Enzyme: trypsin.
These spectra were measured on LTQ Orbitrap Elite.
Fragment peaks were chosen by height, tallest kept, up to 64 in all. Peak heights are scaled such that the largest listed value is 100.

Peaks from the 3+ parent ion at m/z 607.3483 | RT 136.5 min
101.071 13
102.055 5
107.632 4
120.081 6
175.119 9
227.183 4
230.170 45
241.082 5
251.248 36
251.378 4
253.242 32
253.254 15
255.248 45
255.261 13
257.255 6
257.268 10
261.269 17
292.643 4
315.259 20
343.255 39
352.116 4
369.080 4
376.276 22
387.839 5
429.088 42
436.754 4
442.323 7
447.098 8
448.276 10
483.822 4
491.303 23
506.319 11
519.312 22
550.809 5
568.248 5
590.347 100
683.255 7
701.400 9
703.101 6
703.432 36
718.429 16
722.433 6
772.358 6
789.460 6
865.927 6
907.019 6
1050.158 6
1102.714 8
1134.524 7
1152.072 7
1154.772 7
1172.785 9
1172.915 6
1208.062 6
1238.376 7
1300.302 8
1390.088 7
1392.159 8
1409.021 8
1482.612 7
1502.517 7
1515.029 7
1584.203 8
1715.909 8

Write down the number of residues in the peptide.
Residue count: 13.

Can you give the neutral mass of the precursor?
1819.023 Da, i.e. (m/z − 1.00728) × 3.

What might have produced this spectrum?
[+229.1629]-FAAALQEAAQVDK[+229.1629] [99%]

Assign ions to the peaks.
y1	376.28
y2	491.30
y4	718.43
y5	789.46
b2	448.28
b3	519.31
b4	590.35
b5	703.43
y4-NH3	701.40
Q immonium	101.07
E immonium	102.06
F immonium	120.08
tag ion	230.17

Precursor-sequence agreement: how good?
The calculated value is m/z 607.3488, and the resulting error is -0.8 ppm.

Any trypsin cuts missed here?
Zero.

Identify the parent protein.
Fatty acid amide hydrolase 2b (A0A3Q2D1K6), residues 91 to 103.